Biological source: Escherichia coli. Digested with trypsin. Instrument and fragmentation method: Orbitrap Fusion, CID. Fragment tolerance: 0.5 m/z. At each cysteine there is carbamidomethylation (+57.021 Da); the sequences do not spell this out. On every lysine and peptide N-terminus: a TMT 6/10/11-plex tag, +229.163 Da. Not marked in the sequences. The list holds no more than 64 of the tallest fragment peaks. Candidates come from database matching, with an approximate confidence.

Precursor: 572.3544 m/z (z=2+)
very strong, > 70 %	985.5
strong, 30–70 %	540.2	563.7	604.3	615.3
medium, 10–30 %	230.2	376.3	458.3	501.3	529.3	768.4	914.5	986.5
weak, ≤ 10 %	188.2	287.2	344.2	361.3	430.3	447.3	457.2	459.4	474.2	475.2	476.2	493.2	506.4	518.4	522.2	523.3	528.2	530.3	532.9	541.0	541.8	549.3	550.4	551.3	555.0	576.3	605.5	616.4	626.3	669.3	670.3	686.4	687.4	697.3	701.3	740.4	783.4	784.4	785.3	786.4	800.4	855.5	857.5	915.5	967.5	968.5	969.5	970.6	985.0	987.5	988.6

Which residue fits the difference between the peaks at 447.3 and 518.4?
The spacing comes out at 71.1. That corresponds to alanine (A), residue mass 71.0.

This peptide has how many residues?
Length: 8 residues.

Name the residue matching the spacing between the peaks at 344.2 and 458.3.
The gap comes to 114.1. The residue that fits is asparagine (N), residue mass 114.0.

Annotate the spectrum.
287.2 b1, 344.2 b2, 376.3 y1, 447.3 y2, 458.3 b3, 459.4 b3 iso1, 501.3 y3-17 or a4, 518.4 y3, 529.3 b4, 530.3 b4 iso1, 563.7 p-18^2, 615.3 y4, 616.4 y4 iso1, 626.3 b5, 686.4 y5, 687.4 y5 iso1, 697.3 b6, 768.4 b7, 783.4 y6-17, 784.4 y6-17 iso1, 800.4 y6, 857.5 y7

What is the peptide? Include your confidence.
GGNAPAAK, probability 0.99

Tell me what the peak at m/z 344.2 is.
The peak at m/z 344.2 is assigned to b2, which represents the first 2 residues (GG), charge 1+.

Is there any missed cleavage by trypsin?
No missed cleavages.

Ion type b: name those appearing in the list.
b1, b2, b3, b4, b5, b6 and b7.